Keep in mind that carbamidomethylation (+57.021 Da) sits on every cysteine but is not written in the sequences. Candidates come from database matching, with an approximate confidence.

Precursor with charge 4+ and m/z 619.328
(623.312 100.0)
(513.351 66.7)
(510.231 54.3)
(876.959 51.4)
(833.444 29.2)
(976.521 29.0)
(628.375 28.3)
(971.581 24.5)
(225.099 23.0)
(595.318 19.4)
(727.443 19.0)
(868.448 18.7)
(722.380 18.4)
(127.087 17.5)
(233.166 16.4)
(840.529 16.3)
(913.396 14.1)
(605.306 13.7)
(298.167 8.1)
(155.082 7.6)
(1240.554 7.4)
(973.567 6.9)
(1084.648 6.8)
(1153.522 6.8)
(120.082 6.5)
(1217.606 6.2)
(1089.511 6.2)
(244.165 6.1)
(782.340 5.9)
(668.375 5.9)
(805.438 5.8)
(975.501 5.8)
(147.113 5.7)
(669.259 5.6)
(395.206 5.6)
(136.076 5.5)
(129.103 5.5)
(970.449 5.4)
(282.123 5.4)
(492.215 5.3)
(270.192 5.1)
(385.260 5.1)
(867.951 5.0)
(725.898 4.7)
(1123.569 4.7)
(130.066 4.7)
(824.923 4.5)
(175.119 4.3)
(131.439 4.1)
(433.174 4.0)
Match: SHGLDIVSGGTDNHLMLVDLRPK (secure, 99%)
Formula: C106H176N32O34S
Share of listed intensity explained: 74%
Neutral mass: 2473.283 Da
Marked peaks: 129.103 y1-H2O, 147.113 y1, 225.099 b2, 244.165 y2, 270.192 int(LR), 282.123 b3, 395.206 b4, 492.215 b5-H2O, 510.231 b5, 513.351 y4, 595.318 a6, 605.306 b6-H2O, 623.312 b6, 628.375 y5, 668.375 y11++, 722.380 b7, 725.898 y12++, 727.443 y6, 824.923 y15-NH3++, 833.444 y15++, 840.529 y7, 867.951 y16-H2O++, 868.448 y16-NH3++, 876.959 y16++, 971.581 y8, 1084.648 y9

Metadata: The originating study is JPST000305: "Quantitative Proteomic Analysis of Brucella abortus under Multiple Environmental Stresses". The origin of the sample is Brucella abortus. Protease for the digest: trypsin. MS instrument: Q Exactive.